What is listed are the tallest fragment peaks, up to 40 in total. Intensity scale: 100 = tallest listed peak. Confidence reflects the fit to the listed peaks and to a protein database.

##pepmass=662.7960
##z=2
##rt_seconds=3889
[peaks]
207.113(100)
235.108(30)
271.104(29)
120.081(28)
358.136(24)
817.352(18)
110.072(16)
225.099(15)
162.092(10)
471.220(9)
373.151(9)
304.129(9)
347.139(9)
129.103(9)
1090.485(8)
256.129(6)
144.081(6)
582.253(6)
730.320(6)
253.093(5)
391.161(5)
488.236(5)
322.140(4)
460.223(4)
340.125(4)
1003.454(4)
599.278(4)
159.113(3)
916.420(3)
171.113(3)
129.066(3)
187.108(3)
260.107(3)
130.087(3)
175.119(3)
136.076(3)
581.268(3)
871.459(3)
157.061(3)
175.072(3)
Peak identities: 110.072: imm. H, 120.081: imm. F, 157.061: SS-H2O internal, 159.113: SV-CO internal, 175.072: SS internal, 187.108: SV internal, 207.113: a2, 225.099: SH internal, 235.108: b2, 253.093: y2-H2O, 260.107: MQ internal, 271.104: y2, 304.129: b3-H2O, 322.140: b3, 340.125: y3-H2O, 347.139: SMQ internal, 358.136: y3, 391.161: b4-H2O, 460.223: SMQL internal, 471.220: y4, 581.268: y5-H2O, 582.253: y5-NH3, 599.278: y5, 730.320: y6, 817.352: y7, 916.420: y8, 1003.454: y9, 1090.485: y10
Ranked matches:
* SFSSVSMQLSHD - confident
Modifications: none; Chemical formula: C55H85N15O21S; Share of listed intensity explained: 85%; Source protein: Caveolin-2 (Cav2, Q9WVC3); Location: 151-162; Protein's organism: Mus musculus; Measured neutral mass: 1323.577 Da; Residues whose order the peaks leave open: S1-F2, H11-D12

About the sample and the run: Source organism: Mus musculus. Sample details: strain: C57BL/6J; material: isolated lung alveolar type 2 cells; genotype: wild type (WT/CreERT). Cleaved with trypsin. The instrument was Q Exactive HF, and the fragmentation method was HCD.